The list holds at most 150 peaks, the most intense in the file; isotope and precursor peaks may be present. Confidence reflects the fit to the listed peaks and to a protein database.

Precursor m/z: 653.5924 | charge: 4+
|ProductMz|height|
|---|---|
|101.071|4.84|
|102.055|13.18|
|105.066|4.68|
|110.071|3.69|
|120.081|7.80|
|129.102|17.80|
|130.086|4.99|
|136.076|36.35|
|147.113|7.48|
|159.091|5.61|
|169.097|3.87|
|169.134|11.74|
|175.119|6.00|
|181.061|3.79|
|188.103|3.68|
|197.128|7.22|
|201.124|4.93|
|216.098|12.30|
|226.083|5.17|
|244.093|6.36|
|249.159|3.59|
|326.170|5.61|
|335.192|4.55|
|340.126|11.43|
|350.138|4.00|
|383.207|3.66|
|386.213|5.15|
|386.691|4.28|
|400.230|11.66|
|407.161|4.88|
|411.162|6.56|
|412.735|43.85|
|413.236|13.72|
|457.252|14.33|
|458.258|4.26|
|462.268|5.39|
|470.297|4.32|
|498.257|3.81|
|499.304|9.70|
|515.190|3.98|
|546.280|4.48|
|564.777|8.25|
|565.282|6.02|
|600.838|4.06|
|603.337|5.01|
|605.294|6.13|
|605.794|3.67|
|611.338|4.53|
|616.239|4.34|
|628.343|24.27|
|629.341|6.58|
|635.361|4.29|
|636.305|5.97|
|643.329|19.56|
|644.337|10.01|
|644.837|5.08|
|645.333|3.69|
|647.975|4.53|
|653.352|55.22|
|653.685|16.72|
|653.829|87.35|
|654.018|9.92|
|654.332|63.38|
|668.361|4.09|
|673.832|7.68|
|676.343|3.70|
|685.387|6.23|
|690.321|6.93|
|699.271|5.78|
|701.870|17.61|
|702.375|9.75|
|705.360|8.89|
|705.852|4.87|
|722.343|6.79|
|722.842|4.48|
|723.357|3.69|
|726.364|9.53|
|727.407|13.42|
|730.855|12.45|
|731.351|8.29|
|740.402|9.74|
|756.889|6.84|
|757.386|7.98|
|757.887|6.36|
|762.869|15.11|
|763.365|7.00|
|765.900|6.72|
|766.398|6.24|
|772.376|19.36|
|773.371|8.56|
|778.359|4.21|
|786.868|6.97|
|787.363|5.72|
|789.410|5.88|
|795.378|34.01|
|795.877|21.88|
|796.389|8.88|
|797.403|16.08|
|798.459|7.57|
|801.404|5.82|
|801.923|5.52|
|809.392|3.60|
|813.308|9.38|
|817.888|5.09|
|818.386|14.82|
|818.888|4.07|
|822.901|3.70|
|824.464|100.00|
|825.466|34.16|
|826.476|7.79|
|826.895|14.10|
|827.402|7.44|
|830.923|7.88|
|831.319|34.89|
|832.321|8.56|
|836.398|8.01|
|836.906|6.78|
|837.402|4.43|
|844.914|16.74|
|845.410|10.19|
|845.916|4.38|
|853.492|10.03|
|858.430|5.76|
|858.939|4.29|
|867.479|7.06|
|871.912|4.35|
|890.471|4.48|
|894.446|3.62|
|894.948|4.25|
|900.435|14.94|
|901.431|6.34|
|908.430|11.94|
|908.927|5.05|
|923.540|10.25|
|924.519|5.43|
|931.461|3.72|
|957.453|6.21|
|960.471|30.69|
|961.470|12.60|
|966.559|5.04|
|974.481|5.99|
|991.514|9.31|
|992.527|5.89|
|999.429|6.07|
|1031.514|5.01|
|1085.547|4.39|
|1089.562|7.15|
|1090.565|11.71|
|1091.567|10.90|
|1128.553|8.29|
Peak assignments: y1 +R at 175.119, y3 +PQ at 400.230, y4 +V at 499.304, y5 +E at 628.343, y6 +V at 727.407, y7 +P at 824.464, y7^2 at 412.735, y8 +V at 923.540, y8^2 at 462.268, b4 at 386.213, b5 +A at 457.252, b6 +W at 643.329, b7 +E at 772.376, b7^2 at 386.691, b8 +Q at 900.435, b9 +G at 957.453, b10 +K at 1085.547, b12^2 +FN at 673.832, b13^2 +N at 730.855, b14^2 +E at 795.378, b15^2 +V at 844.914, b16^2 +V at 894.446, y3-17 at 383.207, b13-17^2 at 722.343, b14-17^2 at 786.868, b15-17^2 at 836.398, int. VP-28 at 169.134, int. VP at 197.128, int. NE-28 at 216.098, int. NE-18 at 226.083, int. NE at 244.093, int. PVE at 326.170, immonium Q at 101.071, immonium E at 102.055, immonium F at 120.081, immonium W at 159.091, y7^2 iso1 at 413.236, b5 iso1 at 458.258, y5 iso1 at 629.341, b6 iso1 at 644.337, b13-17^2 iso1 at 722.842, b13^2 iso1 at 731.351, b14-17^2 iso1 at 787.363, b14^2 iso1 at 795.877, y7 iso1 at 825.466, y7 iso2 at 826.476, b15-17^2 iso1 at 836.906, b15-17^2 iso2 at 837.402, b15^2 iso1 at 845.410, b15^2 iso2 at 845.916, b16^2 iso1 at 894.948, b8 iso1 at 901.431
Top hit: RSAAAWEQGKFNNEVVPVEVPQR (0.99)
Molecular formula: C115H179N35O35; Error: +3.9 ppm; Matched intensity: 41%; Cleavages seen: 17 of 22; Taxon: Cellulophaga lytica; Precursor neutral mass: 2610.340 Da; Residues whose order the peaks leave open: R1-A4, F11-N12, P21-Q22

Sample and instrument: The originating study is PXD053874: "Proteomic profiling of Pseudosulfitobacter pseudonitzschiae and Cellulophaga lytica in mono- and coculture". Species in the dataset: Cellulophaga lytica and Pseudosulfitobacter pseudonitzschiae. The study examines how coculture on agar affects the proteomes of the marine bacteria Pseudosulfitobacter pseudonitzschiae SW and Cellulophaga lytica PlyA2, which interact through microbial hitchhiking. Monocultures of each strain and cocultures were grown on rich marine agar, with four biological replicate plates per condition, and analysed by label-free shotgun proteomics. Sample conditions: material: cells from agar colonies; medium: RMAR agar (1.2% agar). The proteins underwent trypsin digestion. Instrument and fragmentation method: Orbitrap Exploris 480, HCD.